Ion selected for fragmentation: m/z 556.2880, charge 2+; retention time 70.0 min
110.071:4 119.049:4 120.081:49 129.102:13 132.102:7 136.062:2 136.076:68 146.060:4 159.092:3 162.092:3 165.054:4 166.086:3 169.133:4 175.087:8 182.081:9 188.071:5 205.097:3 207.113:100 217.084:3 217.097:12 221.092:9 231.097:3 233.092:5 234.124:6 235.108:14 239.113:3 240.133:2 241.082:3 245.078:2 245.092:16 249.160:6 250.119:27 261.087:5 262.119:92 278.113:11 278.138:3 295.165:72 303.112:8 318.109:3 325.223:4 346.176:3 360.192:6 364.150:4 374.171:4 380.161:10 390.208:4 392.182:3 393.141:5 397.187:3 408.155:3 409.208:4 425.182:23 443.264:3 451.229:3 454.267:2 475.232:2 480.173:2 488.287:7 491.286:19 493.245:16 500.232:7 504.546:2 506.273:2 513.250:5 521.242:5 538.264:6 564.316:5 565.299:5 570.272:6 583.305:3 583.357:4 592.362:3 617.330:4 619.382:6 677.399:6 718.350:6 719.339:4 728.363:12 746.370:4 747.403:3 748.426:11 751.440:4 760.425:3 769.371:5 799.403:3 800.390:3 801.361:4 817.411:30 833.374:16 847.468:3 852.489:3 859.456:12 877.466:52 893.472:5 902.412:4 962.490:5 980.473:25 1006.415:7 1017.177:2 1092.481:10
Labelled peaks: 132.102 y(1); 295.165 y(2); 491.286 y(4); 619.382 y(5); 748.426 y(6); 877.466 y(7); 235.108 b(2); 364.150 b(3); 817.411 b(7); 409.208 b(7)^2; 980.473 b(8); 859.456 y(7)-18; 217.097 b(2)-18; 799.403 b(7)-18; 800.390 b(7)-17; 207.113 a(2); 325.223 internal KPV; 360.192 internal PVY; 454.267 internal EKPV; 488.287 internal KPVY; 120.081 Imm-F; 136.076 Imm-Y
Putative IDs:
* SFEEKPVYI, 99%
PTMs: none
Elemental formula: C53H78N10O16
Precursor mass error: +1.5 ppm
Matched intensity: 49%
From protein: Activating signal cointegrator 1 complex subunit 3 (ASCC3, Q8N3C0)
Species: Homo sapiens
Residues whose order the peaks leave open: S1-F2, P6-V7

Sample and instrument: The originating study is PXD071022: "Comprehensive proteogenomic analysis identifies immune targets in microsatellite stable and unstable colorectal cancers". The sample analysed here came from Homo sapiens. The sample: material: primary tumor tissue (sigmoid colon); clinical group: colon adenocarcinoma; extract: HLA class I peptides (W6/32 immunoprecipitation). Undigested sample; no protease applied. Instrument = Orbitrap Ascend.